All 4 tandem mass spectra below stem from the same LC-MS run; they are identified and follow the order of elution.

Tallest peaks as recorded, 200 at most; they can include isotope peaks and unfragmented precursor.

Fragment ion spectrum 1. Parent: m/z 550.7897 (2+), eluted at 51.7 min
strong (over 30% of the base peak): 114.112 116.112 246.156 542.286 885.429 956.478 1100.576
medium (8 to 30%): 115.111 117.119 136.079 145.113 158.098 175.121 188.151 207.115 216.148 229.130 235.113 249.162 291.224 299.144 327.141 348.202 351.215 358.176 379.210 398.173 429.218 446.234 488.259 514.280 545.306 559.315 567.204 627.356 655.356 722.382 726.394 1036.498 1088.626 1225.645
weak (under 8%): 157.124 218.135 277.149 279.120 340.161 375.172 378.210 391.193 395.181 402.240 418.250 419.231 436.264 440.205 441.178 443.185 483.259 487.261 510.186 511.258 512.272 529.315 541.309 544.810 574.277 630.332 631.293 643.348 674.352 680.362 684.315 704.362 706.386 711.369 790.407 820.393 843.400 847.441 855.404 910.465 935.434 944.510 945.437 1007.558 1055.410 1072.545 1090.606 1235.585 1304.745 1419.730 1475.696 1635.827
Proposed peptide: [iTRAQ4plex]-AYYLAEAR - 99%
What each peak is: 542.286 = p-NH3++; 116.112 = tag reporter; 114.112 = tag reporter; 246.156 = y2; 722.382 = y6; 514.280 = a3; 216.148 = b1; 115.111 = tag reporter; 379.210 = b2; 117.119 = tag reporter; 175.121 = y1; 446.234 = y4; 559.315 = y5; 726.394 = b5; 655.356 = b4; 351.215 = a2; 188.151 = a1; 229.130 = y2-NH3; 358.176 = y3-NH3; 511.258 = internal YYLA; 541.309 = y5-H2O; 704.362 = y6-H2O

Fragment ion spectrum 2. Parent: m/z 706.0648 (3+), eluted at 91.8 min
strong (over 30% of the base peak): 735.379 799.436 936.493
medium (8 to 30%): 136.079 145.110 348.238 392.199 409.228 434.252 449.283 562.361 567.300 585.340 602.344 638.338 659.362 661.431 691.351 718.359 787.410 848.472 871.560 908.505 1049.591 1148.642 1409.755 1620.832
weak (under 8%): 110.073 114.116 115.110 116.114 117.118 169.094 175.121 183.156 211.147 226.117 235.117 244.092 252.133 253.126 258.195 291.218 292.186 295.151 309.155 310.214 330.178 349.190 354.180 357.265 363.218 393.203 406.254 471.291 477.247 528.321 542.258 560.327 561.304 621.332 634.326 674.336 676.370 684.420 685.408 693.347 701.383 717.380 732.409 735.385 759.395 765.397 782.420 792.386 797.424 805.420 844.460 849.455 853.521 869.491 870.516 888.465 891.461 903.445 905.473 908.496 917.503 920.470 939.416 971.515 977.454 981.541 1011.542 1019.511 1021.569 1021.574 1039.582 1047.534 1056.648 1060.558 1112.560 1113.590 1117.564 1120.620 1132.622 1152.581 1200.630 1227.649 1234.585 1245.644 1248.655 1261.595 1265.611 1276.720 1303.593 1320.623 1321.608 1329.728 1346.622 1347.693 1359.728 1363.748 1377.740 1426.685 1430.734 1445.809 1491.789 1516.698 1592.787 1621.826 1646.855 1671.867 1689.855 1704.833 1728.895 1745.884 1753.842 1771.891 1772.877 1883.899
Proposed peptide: [iTRAQ4plex]-FAAPAGQTTAGQPIVLTGK[iTRAQ4plex] - 99%
What each peak is: 434.252 = b3; 871.560 = y7; 661.431 = y5; 449.283 = y3; 348.238 = y2; 562.361 = y4; 602.344 = b5; 659.362 = b6; 145.110 = cleaved tag; 787.410 = b7; 116.114 = tag reporter; 117.118 = tag reporter; 115.110 = tag reporter; 363.218 = b2; 406.254 = a3; 114.116 = tag reporter; 291.218 = y1; 971.515 = b9-H2O; 1117.564 = b11; 888.465 = b8; 1056.648 = y9; 1245.644 = b12; 1060.558 = b10

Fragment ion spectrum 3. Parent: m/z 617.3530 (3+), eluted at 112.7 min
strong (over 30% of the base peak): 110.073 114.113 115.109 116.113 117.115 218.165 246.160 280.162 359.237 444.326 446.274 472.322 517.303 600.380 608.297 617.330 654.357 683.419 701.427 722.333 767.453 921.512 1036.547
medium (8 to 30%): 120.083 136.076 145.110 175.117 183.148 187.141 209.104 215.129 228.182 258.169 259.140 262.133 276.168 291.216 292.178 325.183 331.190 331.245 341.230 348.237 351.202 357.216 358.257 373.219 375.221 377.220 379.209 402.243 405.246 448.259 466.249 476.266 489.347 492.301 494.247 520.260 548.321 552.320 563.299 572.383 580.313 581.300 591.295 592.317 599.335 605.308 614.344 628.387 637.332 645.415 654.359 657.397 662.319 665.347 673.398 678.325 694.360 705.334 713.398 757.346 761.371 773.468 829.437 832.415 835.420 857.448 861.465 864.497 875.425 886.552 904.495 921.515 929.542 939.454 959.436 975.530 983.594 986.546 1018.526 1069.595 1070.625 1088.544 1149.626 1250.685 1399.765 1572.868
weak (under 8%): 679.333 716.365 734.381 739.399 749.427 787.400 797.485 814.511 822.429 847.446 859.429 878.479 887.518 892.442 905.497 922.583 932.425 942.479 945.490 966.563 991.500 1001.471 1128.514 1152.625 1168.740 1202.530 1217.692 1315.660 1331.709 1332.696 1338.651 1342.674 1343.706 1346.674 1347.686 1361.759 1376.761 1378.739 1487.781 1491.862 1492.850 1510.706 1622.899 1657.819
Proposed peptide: [iTRAQ4plex]-TILQTIDGPIHAAVTR - 99%
What each peak is: 517.303 = y5; 472.322 = b3; 359.237 = b2; 600.380 = b4; 1036.547 = y10; 246.160 = b1; 110.073 = imm. H; 446.274 = y4; 115.109 = tag reporter; 117.115 = tag reporter; 116.113 = tag reporter; 114.113 = tag reporter; 683.419 = b5-H2O; 767.453 = y7; 701.427 = b5; 218.165 = a1; 444.326 = a3; 175.117 = y1; 864.497 = y8; 986.546 = b8; 331.245 = a2; 929.542 = b7; 654.359 = y6; 259.140 = y2-NH3; 1250.685 = y12; 209.104 = internal HA; 637.332 = y6-NH3; 1149.626 = y11; 379.209 = internal HAAV; 572.383 = a4; 276.168 = y2; 921.515 = y9; 215.129 = y4-NH3++; 904.495 = y9-NH3; 375.221 = y7-H2O++; 341.230 = b2-H2O; 1018.526 = y10-H2O; 357.216 = y3-H2O; 749.427 = y7-H2O; 814.511 = b6; 797.485 = b6-NH3; 905.497 = y9-NH3 13C; 1378.739 = y13

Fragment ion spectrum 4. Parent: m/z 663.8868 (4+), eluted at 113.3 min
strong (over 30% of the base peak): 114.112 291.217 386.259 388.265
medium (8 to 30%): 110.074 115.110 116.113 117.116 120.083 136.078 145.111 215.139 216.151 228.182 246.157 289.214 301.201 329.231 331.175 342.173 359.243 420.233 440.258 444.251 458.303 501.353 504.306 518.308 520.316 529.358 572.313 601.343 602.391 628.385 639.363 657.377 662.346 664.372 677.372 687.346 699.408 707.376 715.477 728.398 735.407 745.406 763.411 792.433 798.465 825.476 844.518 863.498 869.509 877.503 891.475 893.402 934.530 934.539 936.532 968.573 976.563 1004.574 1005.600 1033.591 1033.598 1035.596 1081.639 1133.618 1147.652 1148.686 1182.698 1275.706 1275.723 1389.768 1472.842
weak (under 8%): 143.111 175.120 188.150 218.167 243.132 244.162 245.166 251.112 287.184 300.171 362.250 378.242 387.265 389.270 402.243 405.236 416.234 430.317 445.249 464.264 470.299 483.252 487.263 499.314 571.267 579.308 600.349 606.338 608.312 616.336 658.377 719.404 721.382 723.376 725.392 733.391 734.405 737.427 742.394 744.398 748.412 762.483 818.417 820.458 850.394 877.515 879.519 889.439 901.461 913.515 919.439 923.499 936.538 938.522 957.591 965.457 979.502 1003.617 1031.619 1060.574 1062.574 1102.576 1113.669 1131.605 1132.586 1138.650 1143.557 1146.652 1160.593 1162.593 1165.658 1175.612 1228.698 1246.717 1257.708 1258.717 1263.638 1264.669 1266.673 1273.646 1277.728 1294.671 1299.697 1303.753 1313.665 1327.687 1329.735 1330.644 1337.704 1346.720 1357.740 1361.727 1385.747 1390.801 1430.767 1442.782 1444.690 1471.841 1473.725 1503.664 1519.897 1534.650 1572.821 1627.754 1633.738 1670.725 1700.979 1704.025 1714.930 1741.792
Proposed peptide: [iTRAQ4plex]-AIYK[iTRAQ4plex]DGVLELTLPK[iTRAQ4plex]TESAK[iTRAQ4plex] - 90%
What each peak is: 291.217 = y1; 114.112 = tag reporter; 115.110 = tag reporter; 116.113 = tag reporter; 936.532 = y15-NH3++; 136.078 = imm. Y; 639.363 = b9++; 440.258 = b5++; 117.116 = tag reporter; 518.308 = b7++; 1035.596 = b7; 329.231 = b2; 934.539 = y6-NH3; 1148.686 = b8; 936.538 = b6; 188.150 = a1; 362.250 = y2; 879.519 = b5; 1277.728 = b9; 737.427 = b11-H2O++; 1390.801 = b10

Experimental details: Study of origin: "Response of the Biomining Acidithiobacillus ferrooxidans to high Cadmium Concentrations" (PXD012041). The sample derives from Acidithiobacillus ferrooxidans ATCC 53993. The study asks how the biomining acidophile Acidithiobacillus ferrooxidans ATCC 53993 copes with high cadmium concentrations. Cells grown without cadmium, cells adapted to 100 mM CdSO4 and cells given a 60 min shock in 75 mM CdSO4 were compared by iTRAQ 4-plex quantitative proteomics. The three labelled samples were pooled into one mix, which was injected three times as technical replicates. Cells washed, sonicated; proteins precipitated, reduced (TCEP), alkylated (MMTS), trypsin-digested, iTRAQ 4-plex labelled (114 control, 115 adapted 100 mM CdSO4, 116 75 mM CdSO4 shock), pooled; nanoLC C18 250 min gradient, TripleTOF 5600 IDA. Recorded for this sample: strain: ATCC 53993; material: cells; itraq mix: control (114), adapted to 100 mM CdSO4 (115), 60 min shock in 75 mM CdSO4 (116). Cleaved with trypsin. Acquired on TripleTOF 5600.